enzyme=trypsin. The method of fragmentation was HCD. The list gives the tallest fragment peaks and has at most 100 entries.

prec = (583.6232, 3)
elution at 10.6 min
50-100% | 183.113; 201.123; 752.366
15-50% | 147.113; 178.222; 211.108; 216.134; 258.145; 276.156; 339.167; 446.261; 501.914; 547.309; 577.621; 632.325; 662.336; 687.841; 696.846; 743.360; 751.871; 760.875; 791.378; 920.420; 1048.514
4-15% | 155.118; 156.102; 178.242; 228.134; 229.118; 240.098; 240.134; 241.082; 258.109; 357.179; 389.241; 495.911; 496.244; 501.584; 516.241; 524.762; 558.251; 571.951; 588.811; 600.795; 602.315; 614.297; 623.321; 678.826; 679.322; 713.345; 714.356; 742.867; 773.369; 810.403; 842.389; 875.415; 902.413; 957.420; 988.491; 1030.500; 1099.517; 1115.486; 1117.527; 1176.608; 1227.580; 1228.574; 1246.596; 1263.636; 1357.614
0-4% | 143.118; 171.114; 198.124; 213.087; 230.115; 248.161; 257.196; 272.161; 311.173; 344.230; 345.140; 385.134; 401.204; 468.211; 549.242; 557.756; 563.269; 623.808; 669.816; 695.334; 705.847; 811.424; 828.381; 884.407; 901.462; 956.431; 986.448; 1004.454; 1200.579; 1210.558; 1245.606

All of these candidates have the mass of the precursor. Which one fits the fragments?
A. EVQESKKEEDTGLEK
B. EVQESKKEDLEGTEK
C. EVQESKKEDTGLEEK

Choose A, EVQESKKEEDTGLEK.

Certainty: almost certain, 99%
Peak identities:
y1 147.11
y2 276.16
y3 389.24
y4 446.26
y5 547.31
y6 662.34
y7 791.38
y8 920.42
y9 1048.51
y9++ 524.76
y10 1176.61
y10++ 588.81
y11 1263.64
y11++ 632.33
y12++ 696.85
y13++ 760.88
y14++ 810.40
b2 229.12
b3 357.18
y2-H2O 258.15
y7-H2O 773.37
y8-H2O 902.41
y9-H2O 1030.50
y11-H2O++ 623.32
y11-NH3++ 623.81
y12-H2O++ 687.84
y13-H2O++ 751.87
y13-NH3++ 752.37
b2-H2O 211.11
b3-H2O 339.17
b4-H2O 468.21
b7-H2O 811.42
a2 201.12
p-H2O+++ 577.62
int GL-CO 143.12
int GL 171.11
int SK-H2O 198.12
int SK 216.13
int VQ 228.13
int QE-CO 230.12
int QE-H2O 240.10
int KK 257.20
int QE 258.11
int TGL 272.16
int SKK 344.23
int QES 345.14
int TGLE 401.20